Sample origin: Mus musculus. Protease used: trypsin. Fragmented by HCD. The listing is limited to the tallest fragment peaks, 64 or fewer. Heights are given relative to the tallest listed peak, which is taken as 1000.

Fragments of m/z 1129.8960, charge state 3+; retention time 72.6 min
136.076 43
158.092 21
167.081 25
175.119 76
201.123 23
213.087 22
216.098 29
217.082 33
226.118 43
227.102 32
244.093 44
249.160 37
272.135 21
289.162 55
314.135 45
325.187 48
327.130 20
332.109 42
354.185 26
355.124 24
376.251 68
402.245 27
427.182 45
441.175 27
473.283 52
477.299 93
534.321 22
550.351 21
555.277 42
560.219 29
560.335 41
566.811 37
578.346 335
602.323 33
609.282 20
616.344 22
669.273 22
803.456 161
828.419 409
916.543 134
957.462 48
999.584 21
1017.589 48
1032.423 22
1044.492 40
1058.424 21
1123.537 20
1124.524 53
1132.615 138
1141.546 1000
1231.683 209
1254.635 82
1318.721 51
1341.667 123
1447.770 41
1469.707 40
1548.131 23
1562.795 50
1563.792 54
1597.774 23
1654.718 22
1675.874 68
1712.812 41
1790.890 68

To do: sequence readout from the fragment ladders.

Precursor: m/z 1129.8960; charge: 3+; neutral mass: 3386.666 Da.

y series | from C-terminus | start H2O + H+ (19.018):
y1 175.119: +156.101 = R
y2 289.162: +114.043 = N
y3 402.245: +113.083 = L/I
y4 473.283: +71.038 = A
y5 602.323: +129.040 = E
y7 828.419: +226.096 = perhaps E + P (order unknown)
y8 957.462: +129.043 = E
y9 1044.492: +87.030 = S
y10 1141.546: +97.054 = P
y11 1254.635: +113.089 = L/I
y12 1341.667: +87.032 = S
y14 1597.774: +256.107 = maybe Q + Q
y15 1712.812: +115.038 = D
Taking the last y ion from MH+ leaves 1674.86 = residues not identified by this step

We read the b series from the N-terminus, starting from a proton (1.007):
b1 376.251: +375.244 = A with the terminal +304.21
b2 477.299: +101.048 = T
b3 578.346: +101.047 = T
b5 803.456: +225.110 = perhaps P + Q (order unknown)
b6 916.543: +113.087 = L/I
b7 1017.589: +101.046 = T
b8 1132.615: +115.026 = D
b9 1231.683: +99.068 = V
b10 1318.721: +87.038 = S
b11 1447.770: +129.049 = E
b12 1562.795: +115.025 = D
b13 1675.874: +113.079 = L/I
b14 1790.890: +115.016 = D

These steps get as far as [+304.2071]-ATT[225.110 Da]LTDVSEDLD[256.107 Da]SLPSE[226.096 Da]EALNR, leaving the gaps open. Read L as L or I.

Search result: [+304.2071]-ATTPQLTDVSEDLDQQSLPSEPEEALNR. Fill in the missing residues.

225.110 Da is PQ, whose residues add up to 225.111.
256.107 Da is QQ, whose residues add up to 256.117.
226.096 Da is PE, whose residues add up to 226.095.
Peptide mass: 3386.665 Da (calculated).

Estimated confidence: 99%
Interpreted peaks: 158.09 [y1-NH3] | 175.12 [y1] | 201.12 [int. SL] | 216.10 [int. QS] | 217.08 [int. TD] | 226.12 [int. PQ] | 227.10 [int. EP] | 244.09 [int. DQ] | 272.14 [y2-NH3] | 289.16 [y2] | 314.14 [int. PSE] | 332.11 [int. SED] | 376.25 [b1] | 402.25 [y3] | 427.18 [int. PEEA] | 473.28 [y4] | 477.30 [b2] | 550.35 [a3] | 555.28 [int. PQLTD] | 560.34 [b3-H2O] | 578.35 [b3] | 602.32 [y5] | 669.27 [int. PSEPEE] | 803.46 [b5] | 828.42 [y7] | 916.54 [b6] | 957.46 [y8] | 999.58 [b7-H2O] | 1017.59 [b7] | 1044.49 [y9] | 1123.54 [y10-H2O] | 1124.52 [y10-NH3] | 1132.62 [b8] | 1141.55 [y10] | 1231.68 [b9] | 1254.64 [y11] | 1318.72 [b10] | 1341.67 [y12] | 1447.77 [b11] | 1562.80 [b12] | 1563.79 [b12 M+1] | 1597.77 [y14] | 1675.87 [b13] | 1712.81 [y15] | 1790.89 [b14]